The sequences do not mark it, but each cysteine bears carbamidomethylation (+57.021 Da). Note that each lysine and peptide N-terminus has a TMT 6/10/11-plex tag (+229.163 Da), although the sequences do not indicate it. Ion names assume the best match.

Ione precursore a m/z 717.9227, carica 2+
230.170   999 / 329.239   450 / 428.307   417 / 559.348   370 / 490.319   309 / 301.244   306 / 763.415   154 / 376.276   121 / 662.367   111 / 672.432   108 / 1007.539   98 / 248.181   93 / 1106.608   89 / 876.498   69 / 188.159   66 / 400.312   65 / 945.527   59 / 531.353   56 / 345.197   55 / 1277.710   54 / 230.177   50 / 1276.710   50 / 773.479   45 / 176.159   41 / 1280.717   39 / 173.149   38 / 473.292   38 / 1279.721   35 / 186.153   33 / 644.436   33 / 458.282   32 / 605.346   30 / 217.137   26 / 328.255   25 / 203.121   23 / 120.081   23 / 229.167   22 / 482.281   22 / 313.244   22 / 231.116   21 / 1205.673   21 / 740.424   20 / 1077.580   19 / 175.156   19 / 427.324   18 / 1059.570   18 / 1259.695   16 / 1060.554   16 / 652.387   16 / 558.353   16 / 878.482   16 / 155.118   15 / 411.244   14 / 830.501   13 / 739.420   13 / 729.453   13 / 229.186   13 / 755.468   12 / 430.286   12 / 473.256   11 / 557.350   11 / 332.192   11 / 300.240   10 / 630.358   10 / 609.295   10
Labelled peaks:
m/z 376.276: y1
m/z 490.319: y2
m/z 605.346: y3
m/z 662.367: y4
m/z 763.415: y5
m/z 876.498: y6
m/z 1007.539: y7
m/z 1106.608: y8
m/z 329.239: b1
m/z 428.307: b2
m/z 559.348: b3
m/z 672.432: b4
m/z 773.479: b5
m/z 830.501: b6
m/z 945.527: b7
m/z 1059.570: b8
m/z 473.292: y2-NH3
m/z 755.468: b5-H2O
m/z 301.244: a1
m/z 400.312: a2
m/z 531.353: a3
m/z 644.436: a4
m/z 203.121: int(VM-CO)
m/z 231.116: int(VM)
m/z 230.170: cleaved tag
Assignment: VVMITGDNK
ID confidence: very high
Chemical formula: C57[13C]8H113N13[15N]2O18S; Theoretical neutral mass: 1433.8318 Da; Intensity explained: 79%; Bonds covered: 8 of 8; Source protein: Sarcoplasmic/endoplasmic reticulum calcium ATPase 3 (Atp2a3, P18596); Location: 621-629; Species: Rattus norvegicus; Measured neutral mass: 1433.831 Da; Order not shown by the fragments: none

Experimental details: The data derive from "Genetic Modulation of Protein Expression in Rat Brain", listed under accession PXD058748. This sample is of Rattus norvegicus origin. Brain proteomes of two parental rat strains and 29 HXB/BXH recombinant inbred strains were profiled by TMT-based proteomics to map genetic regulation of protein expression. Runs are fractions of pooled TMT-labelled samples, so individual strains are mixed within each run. Sample conditions: material: whole brain. Digest: trypsin. Data were collected with HCD fragmentation on Orbitrap Fusion.